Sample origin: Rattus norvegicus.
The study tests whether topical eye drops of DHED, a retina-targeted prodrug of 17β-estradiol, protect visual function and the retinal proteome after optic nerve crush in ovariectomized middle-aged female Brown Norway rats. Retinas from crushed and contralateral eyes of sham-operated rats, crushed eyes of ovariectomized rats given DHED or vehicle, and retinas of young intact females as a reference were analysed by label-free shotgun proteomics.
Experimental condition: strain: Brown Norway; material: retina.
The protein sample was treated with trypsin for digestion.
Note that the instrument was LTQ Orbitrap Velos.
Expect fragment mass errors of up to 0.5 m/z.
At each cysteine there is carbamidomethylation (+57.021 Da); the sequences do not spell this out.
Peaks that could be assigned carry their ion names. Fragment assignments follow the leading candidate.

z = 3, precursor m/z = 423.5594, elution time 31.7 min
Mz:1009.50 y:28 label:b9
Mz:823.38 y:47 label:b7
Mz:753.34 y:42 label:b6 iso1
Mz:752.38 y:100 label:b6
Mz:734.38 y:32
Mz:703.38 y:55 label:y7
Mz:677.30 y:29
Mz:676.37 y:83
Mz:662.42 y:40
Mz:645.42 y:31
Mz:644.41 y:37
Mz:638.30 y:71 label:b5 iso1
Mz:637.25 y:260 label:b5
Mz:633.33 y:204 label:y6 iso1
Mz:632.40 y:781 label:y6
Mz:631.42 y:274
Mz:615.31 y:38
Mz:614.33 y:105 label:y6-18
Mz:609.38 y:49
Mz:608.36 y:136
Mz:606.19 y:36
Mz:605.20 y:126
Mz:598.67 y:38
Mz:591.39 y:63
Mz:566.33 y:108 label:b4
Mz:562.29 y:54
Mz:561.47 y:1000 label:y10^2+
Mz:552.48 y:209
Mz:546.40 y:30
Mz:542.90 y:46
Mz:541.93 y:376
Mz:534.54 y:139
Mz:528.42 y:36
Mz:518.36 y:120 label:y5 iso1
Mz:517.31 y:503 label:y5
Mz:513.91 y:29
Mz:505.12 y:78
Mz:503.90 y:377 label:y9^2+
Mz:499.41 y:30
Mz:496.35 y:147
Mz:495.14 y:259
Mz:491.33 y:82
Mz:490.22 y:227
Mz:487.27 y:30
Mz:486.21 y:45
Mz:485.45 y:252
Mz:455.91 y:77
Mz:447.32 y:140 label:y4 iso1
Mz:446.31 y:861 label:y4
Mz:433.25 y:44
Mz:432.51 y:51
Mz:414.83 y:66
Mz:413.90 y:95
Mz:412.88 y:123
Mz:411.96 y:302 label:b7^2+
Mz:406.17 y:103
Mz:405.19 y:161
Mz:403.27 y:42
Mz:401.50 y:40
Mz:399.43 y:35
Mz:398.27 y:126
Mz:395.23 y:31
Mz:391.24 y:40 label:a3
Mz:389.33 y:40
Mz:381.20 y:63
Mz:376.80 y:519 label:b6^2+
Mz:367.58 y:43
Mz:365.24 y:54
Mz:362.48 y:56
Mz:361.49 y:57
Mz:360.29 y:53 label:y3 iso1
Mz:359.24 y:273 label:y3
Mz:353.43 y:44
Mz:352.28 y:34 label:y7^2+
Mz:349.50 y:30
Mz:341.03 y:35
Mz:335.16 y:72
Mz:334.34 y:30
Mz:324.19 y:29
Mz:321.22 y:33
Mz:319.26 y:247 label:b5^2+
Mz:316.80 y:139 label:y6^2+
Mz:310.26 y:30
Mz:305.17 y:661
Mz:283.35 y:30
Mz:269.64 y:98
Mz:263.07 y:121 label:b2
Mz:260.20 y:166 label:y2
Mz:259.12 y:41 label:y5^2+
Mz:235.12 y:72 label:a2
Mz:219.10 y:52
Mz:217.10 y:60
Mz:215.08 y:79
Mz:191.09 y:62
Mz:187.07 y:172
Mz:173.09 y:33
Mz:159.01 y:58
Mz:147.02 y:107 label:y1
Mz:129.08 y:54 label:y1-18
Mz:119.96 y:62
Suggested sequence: FDRFADASVLK
Conf.: secure
Molecular formula: C58H89N15O17
Precursor mass error: +0.2 ppm
Explained intensity: 54%
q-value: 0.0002
Neutral mass: 1267.656 Da